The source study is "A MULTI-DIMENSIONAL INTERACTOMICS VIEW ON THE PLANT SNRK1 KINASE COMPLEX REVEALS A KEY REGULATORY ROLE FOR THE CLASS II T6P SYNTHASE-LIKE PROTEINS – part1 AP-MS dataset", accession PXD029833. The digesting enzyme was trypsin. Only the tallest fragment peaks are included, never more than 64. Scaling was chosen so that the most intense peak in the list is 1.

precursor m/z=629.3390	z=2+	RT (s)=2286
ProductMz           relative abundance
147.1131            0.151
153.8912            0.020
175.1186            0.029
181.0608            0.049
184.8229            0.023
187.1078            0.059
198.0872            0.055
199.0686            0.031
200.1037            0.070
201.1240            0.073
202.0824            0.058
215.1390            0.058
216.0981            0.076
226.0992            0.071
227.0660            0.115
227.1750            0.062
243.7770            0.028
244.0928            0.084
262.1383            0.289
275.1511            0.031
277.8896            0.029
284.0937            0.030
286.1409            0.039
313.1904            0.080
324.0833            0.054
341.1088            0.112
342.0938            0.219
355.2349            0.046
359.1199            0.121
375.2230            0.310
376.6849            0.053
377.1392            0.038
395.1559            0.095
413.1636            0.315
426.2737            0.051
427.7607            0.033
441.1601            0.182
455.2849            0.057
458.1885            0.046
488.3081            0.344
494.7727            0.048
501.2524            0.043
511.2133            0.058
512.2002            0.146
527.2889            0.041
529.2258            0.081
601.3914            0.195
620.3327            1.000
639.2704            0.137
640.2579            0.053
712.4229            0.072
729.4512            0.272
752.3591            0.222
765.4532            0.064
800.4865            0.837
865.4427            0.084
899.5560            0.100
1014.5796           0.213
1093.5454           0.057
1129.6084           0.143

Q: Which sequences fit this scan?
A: QDDVAQILLDK
Certainty: confident, 99%
Other contenders: n/a

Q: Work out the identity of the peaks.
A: 147.1131 y1 | 200.1037 AQ internal | 216.0981 a2 | 227.0660 b2-17 | 227.1750 IL internal | 244.0928 b2 | 262.1383 y2 | 286.1409 DVA internal | 341.1088 b3-18 | 342.0938 b3-17 | 355.2349 QIL internal | 359.1199 b3 | 375.2230 y3 | 426.2737 AQIL internal | 441.1601 b4-17 | 455.2849 ILLD internal | 458.1885 b4 | 488.3081 y4 | 511.2133 b5-18 | 512.2002 b5-17 | 529.2258 b5 | 601.3914 y5 | 620.3327 prec-18^2 | 639.2704 b6-18 | 640.2579 b6-17 | 712.4229 y6-17 | 729.4512 y6 | 752.3591 b7-18 | 800.4865 y7 | 865.4427 b8-18 | 899.5560 y8 | 1014.5796 y9 | 1093.5454 b10-18 | 1129.6084 y10

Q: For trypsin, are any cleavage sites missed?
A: Missed cleavages: none.

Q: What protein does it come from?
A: Probable alpha,alpha-trehalose-phosphate synthase [UDP-forming] 7 (TPS7, Q9LMI0), residues 117 to 127.

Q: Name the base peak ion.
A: At m/z 620.3327 the ion is prec-18^2, which denotes the whole peptide after loss of water.

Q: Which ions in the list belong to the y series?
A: y1, y2, y3, y4, y5, y6, y7, y8, y9 and y10.